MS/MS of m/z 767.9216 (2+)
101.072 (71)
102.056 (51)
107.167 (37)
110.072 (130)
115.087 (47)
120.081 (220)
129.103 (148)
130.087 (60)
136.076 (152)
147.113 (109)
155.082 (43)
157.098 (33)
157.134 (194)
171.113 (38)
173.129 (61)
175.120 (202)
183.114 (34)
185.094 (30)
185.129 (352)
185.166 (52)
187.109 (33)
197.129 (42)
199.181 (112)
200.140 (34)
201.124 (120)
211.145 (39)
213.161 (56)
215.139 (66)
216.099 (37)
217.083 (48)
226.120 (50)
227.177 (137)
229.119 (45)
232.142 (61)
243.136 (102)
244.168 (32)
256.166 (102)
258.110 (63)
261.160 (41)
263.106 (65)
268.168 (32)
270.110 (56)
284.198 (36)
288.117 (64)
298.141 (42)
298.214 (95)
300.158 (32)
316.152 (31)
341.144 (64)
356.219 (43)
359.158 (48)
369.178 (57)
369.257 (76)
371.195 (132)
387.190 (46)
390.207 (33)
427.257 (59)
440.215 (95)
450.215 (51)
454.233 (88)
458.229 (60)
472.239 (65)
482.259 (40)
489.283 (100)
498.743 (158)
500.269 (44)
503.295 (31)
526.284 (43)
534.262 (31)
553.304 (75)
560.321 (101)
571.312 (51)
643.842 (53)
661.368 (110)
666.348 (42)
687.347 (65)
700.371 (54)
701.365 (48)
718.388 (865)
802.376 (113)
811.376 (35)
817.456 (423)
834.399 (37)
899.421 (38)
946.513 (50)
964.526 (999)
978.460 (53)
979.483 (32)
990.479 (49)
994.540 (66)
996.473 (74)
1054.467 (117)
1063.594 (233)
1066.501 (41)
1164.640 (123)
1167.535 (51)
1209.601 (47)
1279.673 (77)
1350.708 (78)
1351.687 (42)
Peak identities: 120.08 imm(F); 129.10 int VG-CO; 157.10 int VG; 157.13 a_2; 173.13 int TV-CO; 175.12 y_1; 183.11 int TV-H2O; 185.13 b_2; 201.12 int TV; 217.08 int DT; 232.14 y_2; 256.17 b_3; 258.11 int AAD; 298.14 int DTV-H2O; 316.15 int DTV; 359.16 int AADT; 371.20 b_4; 387.19 int ADTV; 454.23 b_5-H2O; 472.24 b_5; 489.28 y_5; 553.30 b_6-H2O; 560.32 y_6; 571.31 b_6; 661.37 y_7; 700.37 b_7-H2O; 701.37 y_8-NH3; 718.39 b_7; 817.46 b_8; 946.51 y_10-H2O; 964.53 y_10; 1063.59 y_11; 1164.64 y_12; 1279.67 y_13; 1350.71 y_14
ID: LAADTVFVGTAGTVGR
Estimated confidence: confident
Calculated mass: 1533.8151 Da | Bonds covered: 12 of 15 | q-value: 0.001 | Source protein: Testis-specific Y-encoded-like protein 5 (TSPYL5, Q86VY4) | Species: Homo sapiens | Residues whose order the peaks leave open: L1-A2, G12-V14

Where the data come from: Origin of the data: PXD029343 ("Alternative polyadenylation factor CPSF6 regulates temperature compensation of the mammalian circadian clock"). The sample originates from Homo sapiens. Recorded for this sample: strain: U-2 OS; material: cells. Protein digestion was performed with trypsin. Instrument: Q Exactive HF (fragmentation by HCD).